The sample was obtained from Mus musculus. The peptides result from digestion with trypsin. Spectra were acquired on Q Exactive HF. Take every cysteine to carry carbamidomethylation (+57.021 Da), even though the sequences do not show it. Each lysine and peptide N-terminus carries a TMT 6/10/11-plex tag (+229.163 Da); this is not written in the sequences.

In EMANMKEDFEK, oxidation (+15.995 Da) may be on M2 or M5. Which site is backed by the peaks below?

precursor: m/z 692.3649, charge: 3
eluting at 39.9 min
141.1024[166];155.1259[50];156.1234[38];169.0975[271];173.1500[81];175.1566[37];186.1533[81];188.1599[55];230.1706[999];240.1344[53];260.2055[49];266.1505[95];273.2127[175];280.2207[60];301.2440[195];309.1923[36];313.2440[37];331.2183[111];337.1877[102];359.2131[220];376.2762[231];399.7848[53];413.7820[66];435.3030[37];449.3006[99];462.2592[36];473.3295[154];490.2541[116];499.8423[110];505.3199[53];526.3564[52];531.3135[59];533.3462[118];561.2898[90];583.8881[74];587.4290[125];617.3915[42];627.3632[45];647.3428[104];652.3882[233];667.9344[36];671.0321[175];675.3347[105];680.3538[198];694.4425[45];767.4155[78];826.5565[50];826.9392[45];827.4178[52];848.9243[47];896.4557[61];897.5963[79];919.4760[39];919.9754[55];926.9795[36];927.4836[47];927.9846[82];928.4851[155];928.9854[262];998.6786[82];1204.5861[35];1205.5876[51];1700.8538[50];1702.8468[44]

M5 accounts for b2+ at 490.2541, b3+ at 561.2898 and b4+ at 675.3347, which M2 cannot do. It sits on M5: EMANM(+15.99)KEDFEK.

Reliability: 99%
Peak annotations: tag ion (230.17), a1+ (331.22), b1+ (359.21), y1+ (376.28), a2+ (462.26), b2+ (490.25), y2+ (505.32), b3+ (561.29), y6++ (627.36), a4+ (647.34), y3+ (652.39), p-CH4SO+++ (671.03), b4+ (675.33), y4+ (767.42), y5+ (896.46)